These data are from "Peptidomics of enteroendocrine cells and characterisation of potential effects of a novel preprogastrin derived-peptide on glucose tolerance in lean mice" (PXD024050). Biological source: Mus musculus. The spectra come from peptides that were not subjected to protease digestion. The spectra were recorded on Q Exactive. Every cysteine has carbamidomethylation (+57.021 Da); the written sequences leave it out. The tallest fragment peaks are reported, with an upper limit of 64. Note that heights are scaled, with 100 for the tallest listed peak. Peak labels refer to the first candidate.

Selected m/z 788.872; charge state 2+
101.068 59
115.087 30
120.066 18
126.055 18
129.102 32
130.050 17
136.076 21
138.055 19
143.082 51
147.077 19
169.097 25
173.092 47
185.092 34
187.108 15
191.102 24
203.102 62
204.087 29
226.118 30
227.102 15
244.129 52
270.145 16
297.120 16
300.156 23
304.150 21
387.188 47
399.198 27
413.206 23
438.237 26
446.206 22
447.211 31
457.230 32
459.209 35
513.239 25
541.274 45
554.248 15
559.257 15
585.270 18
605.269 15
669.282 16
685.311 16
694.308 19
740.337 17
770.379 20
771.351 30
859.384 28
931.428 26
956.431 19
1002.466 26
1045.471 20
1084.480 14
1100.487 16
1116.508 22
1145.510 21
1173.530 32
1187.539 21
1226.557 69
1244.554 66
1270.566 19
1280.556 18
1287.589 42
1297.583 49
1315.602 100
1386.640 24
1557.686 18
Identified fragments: y1 at 120.066, y2 at 191.102, y10 at 859.384, b2 at 143.082, b12 at 1187.539, b13 at 1244.554, b14 at 1315.602, b15 at 1386.640, y2-18 at 173.092, y3-18 at 244.129, b12-18^2 at 585.270, b13-18 at 1226.557, b14-18 at 1297.583, b15-17^2 at 685.311, a2 at 115.087, immonium Y at 136.076
Likeliest peptide: AAQGQYVHTGSSGAAAT
Confidence in the match: 90%
Alternatives: none found
Formula: C65H101N21O25 | Calculated mass: 1575.7277 Da | Matched intensity: 34% | Protein match: Fructose-bisphosphate aldolase B (Aldob, Q91Y97) | Protein positions: 338-354 | Precursor neutral mass: 1575.729 Da